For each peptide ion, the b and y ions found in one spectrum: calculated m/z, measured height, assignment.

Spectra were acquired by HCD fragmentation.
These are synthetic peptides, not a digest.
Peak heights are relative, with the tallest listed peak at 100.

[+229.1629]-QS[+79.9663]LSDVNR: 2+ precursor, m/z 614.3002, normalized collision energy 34
175.1190  38 [y1]
289.1619  8 [y2]
358.2288  27 [b1]
388.2303  100 [y3]
503.2572  8 [y4]
525.2272  5 [b2]
590.2892  15 [y5]
638.3112  2 [b3]
703.3734  28 [y6]
840.3702  16 [b5]
870.3717  2 [y7]
1053.4816  3 [b7]

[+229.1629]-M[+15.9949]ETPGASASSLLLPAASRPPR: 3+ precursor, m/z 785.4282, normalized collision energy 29
175.1190  17 [y1]
369.2245  25 [y3]
377.2056  4 [b1]
426.2459  38 [y8²⁺]
482.7880  13 [y9²⁺]
506.2482  8 [b2]
539.3300  7 [y10²⁺]
595.8720  6 [y11²⁺]
607.2959  26 [b3]
612.3576  4 [y5]
639.3881  3 [y12²⁺]
683.3947  6 [y6]
718.4226  7 [y14²⁺]
754.4318  8 [y7]
761.3701  5 [b5]
797.4572  6 [y16²⁺]
832.4072  14 [b6]
851.4846  100 [y8]
874.4943  46 [y18²⁺]
919.4393  7 [b7]
925.0181  17 [y19²⁺]
964.5687  21 [y9]
989.5394  16 [y20²⁺]
993.5300  12 [b18²⁺]
1090.5828  7 [b20²⁺]
1164.5404  7 [b10]
1277.6245  9 [b11]
1390.7085  7 [b12]

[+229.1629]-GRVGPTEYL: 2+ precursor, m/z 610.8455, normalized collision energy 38
132.1019  12 [y1]
287.1917  2 [b1]
295.1652  32 [y2]
300.1950  6 [b4²⁺]
348.7213  4 [b5²⁺]
399.2452  12 [b6²⁺]
443.2928  7 [b2]
463.7665  100 [b7²⁺]
542.3612  2 [b3]
545.2982  31 [b8²⁺]
599.3827  3 [b4]
622.3083  3 [y5]
797.4831  3 [b6]
926.5257  12 [b7]
934.4993  1 [y8]
1089.5890  1 [b8]

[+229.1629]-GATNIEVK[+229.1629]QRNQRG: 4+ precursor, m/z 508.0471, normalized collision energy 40
232.1404  3 [y2]
287.1917  6 [b1]
358.2288  31 [b2]
405.5808  31 [y8³⁺]
459.2765  39 [b3]
474.2419  14 [y4]
519.3156  6 [b10³⁺]
557.3298  6 [b11³⁺]
558.3334  8 [y7²⁺]
573.3194  100 [b4]
581.6656  6 [y13³⁺]
600.0161  8 [b12³⁺]
607.8676  8 [y8²⁺]
672.3889  17 [y9²⁺]
686.4034  19 [b5]
785.9524  3 [y11²⁺]
815.4460  19 [b6]
836.4763  8 [y12²⁺]
871.9948  6 [y13²⁺]

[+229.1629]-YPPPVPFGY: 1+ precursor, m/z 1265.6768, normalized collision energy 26
393.2336  6 [b1]
483.2238  5 [y4]
490.2863  4 [b2]
679.3450  3 [y6]
776.3978  13 [y7]
783.4603  12 [b5]
873.4505  100 [y8]
1027.5814  2 [b7]